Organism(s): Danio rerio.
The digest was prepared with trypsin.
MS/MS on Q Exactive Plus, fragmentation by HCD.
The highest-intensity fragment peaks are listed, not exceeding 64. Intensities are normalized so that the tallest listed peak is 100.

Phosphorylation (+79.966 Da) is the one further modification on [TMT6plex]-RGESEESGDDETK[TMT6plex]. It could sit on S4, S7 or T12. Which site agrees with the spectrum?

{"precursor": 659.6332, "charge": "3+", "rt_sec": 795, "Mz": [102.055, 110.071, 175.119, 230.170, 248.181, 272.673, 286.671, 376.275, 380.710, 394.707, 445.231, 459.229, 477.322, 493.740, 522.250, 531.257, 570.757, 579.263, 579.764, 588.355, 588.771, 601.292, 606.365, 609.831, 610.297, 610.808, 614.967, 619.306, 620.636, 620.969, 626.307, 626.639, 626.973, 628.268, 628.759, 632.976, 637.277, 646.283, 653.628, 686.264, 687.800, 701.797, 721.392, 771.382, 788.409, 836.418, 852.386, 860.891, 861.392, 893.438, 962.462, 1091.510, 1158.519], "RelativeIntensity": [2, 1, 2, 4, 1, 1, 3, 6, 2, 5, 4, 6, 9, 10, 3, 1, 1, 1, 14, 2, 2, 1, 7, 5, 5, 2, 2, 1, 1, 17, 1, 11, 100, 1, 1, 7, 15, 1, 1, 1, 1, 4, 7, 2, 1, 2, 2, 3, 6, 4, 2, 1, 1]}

There is a fit between b5++ at 394.707, b6++ at 459.229 and b5 at 788.409 and S7, and none between b5++ at 394.707, b6++ at 459.229 and b5 at 788.409 and S4. For y2 at 477.322, y3 at 606.365 and y4 at 721.392, S7 gives a match and placement on T12 gives none. So it is S7: [TMT6plex]-RGESEES[Phospho]GDDETK[TMT6plex].

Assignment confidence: very high
Peak labels: 102.06 [immonium E], 230.17 [intact tag], 286.67 [b3++], 376.28 [y1], 394.71 [b5++], 459.23 [b6++], 477.32 [y2], 493.74 [b7-H3PO4++], 522.25 [b8-H3PO4++], 579.76 [b9-H3PO4++], 588.36 [y3-H2O], 606.37 [y3], 626.97 [parent-H3PO4+++], 637.28 [b10-H3PO4++], 653.63 [parent-H2O+++], 686.26 [b10++], 701.80 [b11-H3PO4++], 721.39 [y4], 771.38 [b5-NH3], 788.41 [b5], 836.42 [y5], 893.44 [y6], 962.46 [y7-H3PO4], 1091.51 [y8-H3PO4], 1158.52 [b9-H3PO4]